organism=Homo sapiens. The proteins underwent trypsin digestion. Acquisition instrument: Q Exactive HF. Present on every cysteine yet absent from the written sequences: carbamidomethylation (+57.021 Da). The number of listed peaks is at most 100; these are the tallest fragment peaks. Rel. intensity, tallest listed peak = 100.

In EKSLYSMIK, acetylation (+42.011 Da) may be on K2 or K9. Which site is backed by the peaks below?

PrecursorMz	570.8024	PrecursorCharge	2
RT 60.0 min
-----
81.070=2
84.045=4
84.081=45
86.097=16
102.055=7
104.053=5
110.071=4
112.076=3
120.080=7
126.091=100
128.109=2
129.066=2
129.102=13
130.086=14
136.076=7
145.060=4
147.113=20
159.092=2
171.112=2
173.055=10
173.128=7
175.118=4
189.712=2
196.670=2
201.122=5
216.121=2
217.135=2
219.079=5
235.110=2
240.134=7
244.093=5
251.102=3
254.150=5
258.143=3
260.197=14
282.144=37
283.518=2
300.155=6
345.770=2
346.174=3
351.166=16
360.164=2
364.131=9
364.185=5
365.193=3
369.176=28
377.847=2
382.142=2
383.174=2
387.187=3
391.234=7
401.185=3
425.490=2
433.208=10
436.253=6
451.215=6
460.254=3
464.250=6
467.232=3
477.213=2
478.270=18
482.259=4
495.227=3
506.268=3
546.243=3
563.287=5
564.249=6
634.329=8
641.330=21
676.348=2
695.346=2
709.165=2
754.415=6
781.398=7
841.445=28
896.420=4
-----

It sits on K2: EK[Acetyl]SLYSMIK. The observation of y1 at 147.113, y5 at 641.330 and y7 at 841.445 is consistent with K2 and inconsistent with K9.

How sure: 0.99
What each peak is:
84.045  imm(E-H2O)
84.081  imm(K-NH3)
86.097  imm(L/I)
102.055  a1
104.053  imm(M)
126.091  imm(K(ac)-NH3)
129.102  y1-H2O
130.086  y1-NH3
136.076  imm(Y)
147.113  y1
260.197  y2
282.144  b2-H2O
300.155  b2
346.174  internal-SLY-H2O
364.131  internal-YSM-H2O
364.185  internal-SLY
369.176  b3-H2O
382.142  internal-YSM
387.187  b3
391.234  y3
451.215  internal-SLYS
460.254  y4-H2O
478.270  y4
482.259  b4-H2O
495.227  internal-LYSM
641.330  y5
754.415  y6
841.445  y7